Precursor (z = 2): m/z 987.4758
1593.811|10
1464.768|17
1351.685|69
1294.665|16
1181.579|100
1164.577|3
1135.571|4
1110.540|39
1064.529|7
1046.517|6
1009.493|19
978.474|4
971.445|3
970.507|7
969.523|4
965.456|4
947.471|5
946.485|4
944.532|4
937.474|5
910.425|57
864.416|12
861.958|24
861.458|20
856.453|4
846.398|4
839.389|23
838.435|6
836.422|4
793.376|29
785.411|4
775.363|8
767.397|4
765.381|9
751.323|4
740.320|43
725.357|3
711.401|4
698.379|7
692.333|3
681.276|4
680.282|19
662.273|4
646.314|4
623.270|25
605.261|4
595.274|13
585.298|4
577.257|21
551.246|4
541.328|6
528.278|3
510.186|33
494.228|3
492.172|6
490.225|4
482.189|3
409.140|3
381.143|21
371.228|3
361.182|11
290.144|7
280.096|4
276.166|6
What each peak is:
290.14,y2
361.18,y3
490.23,y4
577.26,y5
740.32,y6
839.39,y7
910.43,y8
1009.49,y9
1110.54,y10
1181.58,y11
1294.67,y12
1351.69,y13
1464.77,y14
1593.81,y15
861.46,y16 2+
381.14,b3
510.19,b4
623.27,b5
793.38,b7
864.42,b8
965.46,b9
1064.53,b10
1135.57,b11
492.17,b4-H2O
605.26,b5-H2O
775.36,b7-H2O
846.40,b8-H2O
1046.52,b10-H2O
482.19,a4
595.27,a5
765.38,a7
836.42,a8
978.47,p-H2O 2+
280.10,internal C[+47.9847]K
371.23,internal KEL
409.14,internal C[+47.9847]KE
861.96,y16 2+ iso1
Possible sequences:
1) TC[+47.9847]KELGIATVAVYSEADR	favoured

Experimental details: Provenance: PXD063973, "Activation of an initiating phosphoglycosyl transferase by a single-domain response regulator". Species of origin: Myxococcus xanthus DK 1622. Recorded for this sample: strain: DK1622 background; material: cells. Digest: trypsin. Instrument: Orbitrap Exploris 480, HCD.